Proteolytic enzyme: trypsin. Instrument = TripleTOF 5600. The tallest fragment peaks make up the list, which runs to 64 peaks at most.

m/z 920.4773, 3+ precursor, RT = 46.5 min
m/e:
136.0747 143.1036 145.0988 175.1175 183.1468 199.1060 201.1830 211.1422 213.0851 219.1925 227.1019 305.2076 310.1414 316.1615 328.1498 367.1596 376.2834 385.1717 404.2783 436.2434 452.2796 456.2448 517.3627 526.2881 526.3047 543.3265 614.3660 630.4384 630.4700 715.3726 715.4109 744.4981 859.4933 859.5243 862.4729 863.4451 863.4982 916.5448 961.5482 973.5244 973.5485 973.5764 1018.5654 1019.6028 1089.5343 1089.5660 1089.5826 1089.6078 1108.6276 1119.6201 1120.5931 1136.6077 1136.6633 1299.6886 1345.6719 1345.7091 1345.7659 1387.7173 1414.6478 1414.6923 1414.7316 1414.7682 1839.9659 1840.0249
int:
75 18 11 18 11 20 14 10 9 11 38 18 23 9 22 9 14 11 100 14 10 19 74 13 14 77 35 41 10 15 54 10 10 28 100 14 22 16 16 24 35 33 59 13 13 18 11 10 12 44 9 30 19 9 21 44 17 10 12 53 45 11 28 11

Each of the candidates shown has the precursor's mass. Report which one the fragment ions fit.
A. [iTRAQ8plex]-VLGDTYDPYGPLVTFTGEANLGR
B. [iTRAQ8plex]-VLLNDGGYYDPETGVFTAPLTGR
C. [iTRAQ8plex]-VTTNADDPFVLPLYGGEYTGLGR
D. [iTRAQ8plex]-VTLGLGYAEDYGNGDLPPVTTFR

B, namely [iTRAQ8plex]-VLLNDGGYYDPETGVFTAPLTGR. b and y ions matched to peaks: 3 for A, 19 for B, 2 for C and 2 for D.

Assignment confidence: very high
Assigned peaks: 404.2783 (b1); 862.4729 (y8); 543.3265 (y5); 136.0747 (imm(Y)); 517.3627 (b2); 1018.5654 (y10); 715.4109 (y7); 1414.7316 (b10); 1119.6201 (y11); 1345.7091 (y13); 630.4384 (b3); 227.1019 (int PE); 614.3660 (y6); 973.5485 (b7); 1136.6077 (b8); 859.5243 (b5); 310.1414 (int PET-H2O); 328.1498 (int PET); 199.1060 (int PE-CO); 456.2448 (int LLND); 175.1175 (y1); 961.5482 (y9); 916.5448 (b6); 376.2834 (a1); 526.3047 (y5-NH3); 1108.6276 (a8); 385.1717 (int PETG); 744.4981 (b4); 211.1422 (int PL); 316.1615 (y3-NH3); 213.0851 (int DP); 1299.6886 (b9)